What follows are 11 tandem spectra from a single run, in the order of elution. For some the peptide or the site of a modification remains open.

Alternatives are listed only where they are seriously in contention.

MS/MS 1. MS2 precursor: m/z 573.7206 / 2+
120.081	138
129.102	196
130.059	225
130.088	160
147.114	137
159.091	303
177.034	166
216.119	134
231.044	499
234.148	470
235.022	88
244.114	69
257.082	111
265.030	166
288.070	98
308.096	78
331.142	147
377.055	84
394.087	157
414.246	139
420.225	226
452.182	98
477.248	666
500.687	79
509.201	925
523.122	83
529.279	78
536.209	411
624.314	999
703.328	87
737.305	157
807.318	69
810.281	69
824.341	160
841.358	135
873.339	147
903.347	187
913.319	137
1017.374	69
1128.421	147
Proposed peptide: NC[Glutathione]FGWSK, fairly confident, 90%
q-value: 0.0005
Precursor neutral mass: 1145.427 Da
Ions assigned: 624.314 y5; 477.248 y4; 234.148 y2; 159.091 imm(W); 420.225 y3; 129.102 y1-H2O; 130.088 y1-NH3; 331.142 int GWS; 120.081 imm(F); 147.114 y1; 523.122 b2

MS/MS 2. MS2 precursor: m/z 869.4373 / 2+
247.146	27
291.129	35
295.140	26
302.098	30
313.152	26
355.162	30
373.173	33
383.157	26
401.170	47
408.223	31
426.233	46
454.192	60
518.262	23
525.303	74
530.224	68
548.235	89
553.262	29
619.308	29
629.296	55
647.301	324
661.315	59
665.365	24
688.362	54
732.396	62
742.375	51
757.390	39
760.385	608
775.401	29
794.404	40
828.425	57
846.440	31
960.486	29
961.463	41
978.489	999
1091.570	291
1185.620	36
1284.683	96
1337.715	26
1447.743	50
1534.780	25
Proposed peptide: EGDVFVIPAGSIVYSAN, confident, 99%
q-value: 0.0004
Precursor neutral mass: 1736.860 Da
Ions assigned: 978.489 y10; 760.385 b7; 647.301 b6; 1091.570 y11; 1284.683 b13; 548.235 b5; 525.303 int PAGSIV; 530.224 b5-H2O; 732.396 a7; 454.192 y4; 629.296 b6-H2O; 742.375 b7-H2O; 1447.743 b14; 401.170 b4; 426.233 int PAGSI; 961.463 y10-NH3; 1185.620 b12; 291.129 y3; 373.173 a4; 302.098 b3; 553.262 y5; 960.486 y10-H2O; 619.308 a6; 247.146 int VF; 313.152 int PAGS; 383.157 b4-H2O; 1337.715 y13; 1534.780 b15

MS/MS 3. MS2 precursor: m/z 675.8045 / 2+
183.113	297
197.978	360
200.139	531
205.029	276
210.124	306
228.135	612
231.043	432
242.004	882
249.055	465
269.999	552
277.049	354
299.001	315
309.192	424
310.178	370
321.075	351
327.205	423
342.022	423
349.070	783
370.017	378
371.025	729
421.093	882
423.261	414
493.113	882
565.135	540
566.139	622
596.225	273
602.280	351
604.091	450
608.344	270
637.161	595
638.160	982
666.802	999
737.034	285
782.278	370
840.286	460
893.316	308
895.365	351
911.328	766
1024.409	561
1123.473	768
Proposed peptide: QVVIADC[Glutathione]GQL, doubtful, 35%
Precursor neutral mass: 1349.594 Da
Ions assigned: 666.802 prec-H2O^2+; 1123.473 y8; 911.328 y6; 228.135 b2; 1024.409 y7; 200.139 a2; 840.286 y5; 309.192 b3-H2O; 327.205 b3; 423.261 b4-NH3; 310.178 b3-NH3; 893.316 y6-H2O; 210.124 b2-H2O; 608.344 b6-H2O

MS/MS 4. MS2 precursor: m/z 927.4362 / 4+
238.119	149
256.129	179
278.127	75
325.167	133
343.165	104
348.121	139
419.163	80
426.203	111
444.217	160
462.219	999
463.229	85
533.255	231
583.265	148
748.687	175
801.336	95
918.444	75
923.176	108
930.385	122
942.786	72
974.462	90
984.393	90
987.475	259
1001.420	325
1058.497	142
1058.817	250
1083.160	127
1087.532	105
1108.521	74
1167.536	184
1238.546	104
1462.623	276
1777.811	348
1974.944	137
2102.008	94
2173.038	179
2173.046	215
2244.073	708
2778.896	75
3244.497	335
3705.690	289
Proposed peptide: KLSGDDVGELHYHYYPVQAAPVEQEM[Oxidation]AEAPSAST at M+1, tentative, 55%
Precursor neutral mass: 3705.716 Da (M+1 peak)
Ions assigned: 462.219 y5; 2244.073 b20; 1777.811 b15; 3244.497 b29; 3705.690 prec; 1462.623 y14; 987.475 b17^2+; 533.255 y6; 256.129 int APS; 2173.038 b19; 748.687 b20^3+; 444.217 y5-H2O; 238.119 int APS-H2O; 1058.497 b28^3+; 348.121 int EM[Oxidation]A; 2102.008 b18; 419.163 int M[Oxidation]AEA; 942.786 b25^3+

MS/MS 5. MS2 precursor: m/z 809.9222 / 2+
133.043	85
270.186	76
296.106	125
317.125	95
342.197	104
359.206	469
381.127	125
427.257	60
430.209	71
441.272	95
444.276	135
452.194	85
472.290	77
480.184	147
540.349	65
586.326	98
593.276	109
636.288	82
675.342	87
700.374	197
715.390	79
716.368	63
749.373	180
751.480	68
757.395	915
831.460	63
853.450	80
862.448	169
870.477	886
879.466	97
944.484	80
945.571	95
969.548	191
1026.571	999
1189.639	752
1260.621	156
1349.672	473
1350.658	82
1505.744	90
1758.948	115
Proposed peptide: IGVC[Carbamidomethyl]YGVIGNNLPSR, confident, 99%
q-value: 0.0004
Precursor neutral mass: 1617.830 Da
Ions assigned: 1026.571 y10; 757.395 y7; 870.477 y8; 1189.639 y11; 1349.672 y12; 359.206 y3; 700.374 y6; 969.548 y9; 749.373 b7; 862.448 b8; 1260.621 b12; 593.276 b5; 586.326 y5; 1505.744 y14; 675.342 y12^2+; 133.043 imm(C(cam)); 853.450 y8-NH3; 472.290 y4; 270.186 b3; 430.209 b4; 716.368 y13-NH3^2+

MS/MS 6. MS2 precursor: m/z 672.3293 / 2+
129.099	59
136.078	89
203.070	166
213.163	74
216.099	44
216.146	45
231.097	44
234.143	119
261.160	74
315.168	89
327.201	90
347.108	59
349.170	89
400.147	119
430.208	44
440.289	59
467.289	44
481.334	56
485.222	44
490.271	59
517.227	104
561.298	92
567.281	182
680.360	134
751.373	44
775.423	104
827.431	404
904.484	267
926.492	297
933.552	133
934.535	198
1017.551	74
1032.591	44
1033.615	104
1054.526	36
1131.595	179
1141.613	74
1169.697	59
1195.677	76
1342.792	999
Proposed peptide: SDSQVFLFAN[Deamidated]SK, confident, 98%
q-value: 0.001
Precursor neutral mass: 1342.644 Da
Ions assigned: 827.431 y7; 926.492 y8; 567.281 y5; 203.070 b2; 680.360 y6; 400.147 b4-H2O; 234.143 y2; 517.227 b5; 315.168 int SQV; 349.170 y3

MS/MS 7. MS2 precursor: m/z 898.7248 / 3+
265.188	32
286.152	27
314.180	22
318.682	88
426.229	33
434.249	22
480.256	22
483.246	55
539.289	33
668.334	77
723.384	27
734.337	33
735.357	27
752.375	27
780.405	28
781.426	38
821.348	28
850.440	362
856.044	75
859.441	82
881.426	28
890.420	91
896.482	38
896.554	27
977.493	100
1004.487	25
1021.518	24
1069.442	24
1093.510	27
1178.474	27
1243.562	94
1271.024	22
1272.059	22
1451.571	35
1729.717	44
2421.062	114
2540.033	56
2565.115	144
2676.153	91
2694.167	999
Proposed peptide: ERGPVEIC[Glutathione]FDYDDVDAAYRR, tentative, 40%
Precursor neutral mass: 2693.153 Da
Ions assigned: 850.440 y7; 2565.115 y19; 1243.562 y10; 318.682 y5^2+; 668.334 b6; 483.246 y8^2+; 1729.717 b12; 781.426 b7; 1451.571 b10; 539.289 b5; 286.152 b2; 1069.442 y15-H2O^2+

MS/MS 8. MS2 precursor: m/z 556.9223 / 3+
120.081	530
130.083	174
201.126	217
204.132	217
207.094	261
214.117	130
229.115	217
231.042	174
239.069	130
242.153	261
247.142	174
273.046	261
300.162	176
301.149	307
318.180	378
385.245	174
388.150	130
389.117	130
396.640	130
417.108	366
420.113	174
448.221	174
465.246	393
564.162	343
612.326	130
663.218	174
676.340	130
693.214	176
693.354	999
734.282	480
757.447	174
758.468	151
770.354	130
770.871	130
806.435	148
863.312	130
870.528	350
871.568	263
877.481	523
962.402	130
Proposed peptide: C[Glutathione]HFVAIDIFNGK, leaning, 65%; C[Glutathione]HFVALDIFNGK, doubtful, 20%
The I/L forms fit the peaks equally well.
Precursor neutral mass: 1667.745 Da
Ions assigned (best match): 693.354 y6; 120.081 imm(F); 877.481 y8; 465.246 y4; 318.180 y3; 301.149 y3-NH3; 204.132 y2; 693.214 b3; 247.142 int FV; 448.221 y4-NH3; 806.435 y7; 396.640 b4^2+; 676.340 y6-NH3; 863.312 b5

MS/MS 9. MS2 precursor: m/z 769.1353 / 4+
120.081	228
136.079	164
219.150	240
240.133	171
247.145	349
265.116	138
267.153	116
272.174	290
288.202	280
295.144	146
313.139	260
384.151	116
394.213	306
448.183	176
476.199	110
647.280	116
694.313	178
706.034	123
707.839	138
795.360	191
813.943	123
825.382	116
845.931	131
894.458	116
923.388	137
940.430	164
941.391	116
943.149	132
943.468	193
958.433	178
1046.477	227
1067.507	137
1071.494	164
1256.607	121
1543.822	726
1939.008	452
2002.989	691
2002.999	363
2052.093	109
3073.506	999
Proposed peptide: VFFANDTYLPSQM[Oxidation]PAALKPYRDDELR, tentative, 40%
Precursor neutral mass: 3072.512 Da
Ions assigned: 3073.506 prec; 1543.822 y13; 1939.008 y17-CH4SO; 2002.999 y17; 247.145 b2; 394.213 b3; 288.202 y2; 219.150 a2; 120.081 imm(F); 1046.477 y8-NH3; 795.360 b7; 694.313 b6; 958.433 b8; 448.183 int FAND; 240.133 int PAA; 136.079 imm(Y); 940.430 b8-H2O; 295.144 int FF; 265.116 int TY; 845.931 y14^2+; 706.034 y18^3+; 647.280 int PYRDD; 941.391 b8-NH3; 2052.093 y18-CH4SO

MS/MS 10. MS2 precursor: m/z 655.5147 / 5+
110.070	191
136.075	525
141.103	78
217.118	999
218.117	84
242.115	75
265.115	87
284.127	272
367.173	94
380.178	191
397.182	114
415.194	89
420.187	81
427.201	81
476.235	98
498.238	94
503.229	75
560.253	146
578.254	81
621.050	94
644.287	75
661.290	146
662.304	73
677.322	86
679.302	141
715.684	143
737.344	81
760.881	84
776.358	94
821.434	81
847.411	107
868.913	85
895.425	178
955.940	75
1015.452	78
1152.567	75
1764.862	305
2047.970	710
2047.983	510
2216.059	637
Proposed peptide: HGTAHTGPHGHHRPAAAAPADPAYTGTGAGAYPT, fairly confident, 90%
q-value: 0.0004
Precursor neutral mass: 3272.537 Da
Ions assigned: 217.118 y2; 2047.970 b21; 2216.059 b23; 136.075 imm(Y); 1764.862 b18; 284.127 int PAD; 110.070 imm(H); 380.178 y3; 895.425 y10; 715.684 b22^3+; 847.411 b17^2+; 367.173 b4; 776.358 y9-H2O; 737.344 y8; 644.287 b7-H2O; 662.304 b7

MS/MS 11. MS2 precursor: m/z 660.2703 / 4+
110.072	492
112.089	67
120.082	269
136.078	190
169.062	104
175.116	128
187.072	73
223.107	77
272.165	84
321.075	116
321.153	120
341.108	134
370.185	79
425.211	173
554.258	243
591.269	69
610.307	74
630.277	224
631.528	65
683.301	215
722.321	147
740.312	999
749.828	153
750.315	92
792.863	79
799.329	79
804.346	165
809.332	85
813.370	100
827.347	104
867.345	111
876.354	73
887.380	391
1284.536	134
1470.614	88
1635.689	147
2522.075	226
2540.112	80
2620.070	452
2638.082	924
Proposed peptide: EGGDEGRS[Phospho]GESGRPYHFGEESYR, fairly confident, 85%
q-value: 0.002
Precursor neutral mass: 2637.052 Da
Ions assigned: 740.312 y6; 110.072 imm(H); 887.380 y7; 120.082 imm(F); 554.258 y4; 683.301 y5; 136.078 imm(Y); 425.211 y3; 722.321 y6-H2O; 341.108 b4-H2O; 175.116 y1; 321.153 y2-NH3; 867.345 b16-H2O^2+; 169.062 b2-H2O; 827.347 b16-H3PO4^2+; 792.863 y13^2+; 876.354 b16^2+; 187.072 b2

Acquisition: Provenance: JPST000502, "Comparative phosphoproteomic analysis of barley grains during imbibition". Recorded for this sample: organism: Hordeum vulgare; strain: Golden Promise; material: embryo; extract: phosphopeptide enrichment (HAMMOC, titania). Proteolytic enzyme: trypsin. The data come from TripleTOF 5600.